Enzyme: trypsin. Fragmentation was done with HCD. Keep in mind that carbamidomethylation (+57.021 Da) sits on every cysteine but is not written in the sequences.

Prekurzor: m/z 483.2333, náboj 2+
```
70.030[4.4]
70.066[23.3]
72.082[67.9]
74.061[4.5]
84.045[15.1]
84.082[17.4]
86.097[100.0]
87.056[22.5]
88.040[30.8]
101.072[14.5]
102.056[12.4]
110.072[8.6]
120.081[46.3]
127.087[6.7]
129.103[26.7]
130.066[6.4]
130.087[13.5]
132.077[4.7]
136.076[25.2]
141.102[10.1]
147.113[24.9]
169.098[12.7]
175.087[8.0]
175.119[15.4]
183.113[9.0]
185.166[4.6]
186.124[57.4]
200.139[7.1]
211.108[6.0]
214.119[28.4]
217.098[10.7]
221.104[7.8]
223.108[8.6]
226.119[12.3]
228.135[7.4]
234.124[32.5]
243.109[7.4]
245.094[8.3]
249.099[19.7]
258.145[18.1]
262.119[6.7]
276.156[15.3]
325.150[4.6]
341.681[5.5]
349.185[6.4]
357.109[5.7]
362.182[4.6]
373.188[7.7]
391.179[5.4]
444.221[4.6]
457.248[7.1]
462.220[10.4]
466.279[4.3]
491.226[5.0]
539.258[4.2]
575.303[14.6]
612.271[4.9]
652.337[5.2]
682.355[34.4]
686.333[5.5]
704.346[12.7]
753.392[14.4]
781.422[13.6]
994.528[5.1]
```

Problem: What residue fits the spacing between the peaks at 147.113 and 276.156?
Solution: A difference of 129.043 is observed; it matches glutamate (E), residue mass 129.043.

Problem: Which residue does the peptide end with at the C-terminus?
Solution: Lysine (K)

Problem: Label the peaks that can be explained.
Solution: [(147.11, "y1 +K"), (276.16, "y2 +E"), (391.18, "y3 +D"), (462.22, "y4 +A"), (575.30, "y5 +L"), (704.35, "y6 +E"), (262.12, "b2 +NF"), (129.10, "y1-H2O"), (130.09, "y1-NH3"), (258.15, "y2-H2O"), (686.33, "y6-H2O"), (245.09, "b2-NH3"), (87.06, "a1"), (234.12, "a2"), (84.05, "imm. E-H2O"), (84.08, "imm. K-NH3"), (86.10, "imm. L/I"), (88.04, "imm. D"), (102.06, "imm. E"), (120.08, "imm. F")]

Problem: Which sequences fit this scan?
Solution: NFELADEK - near certain, 99%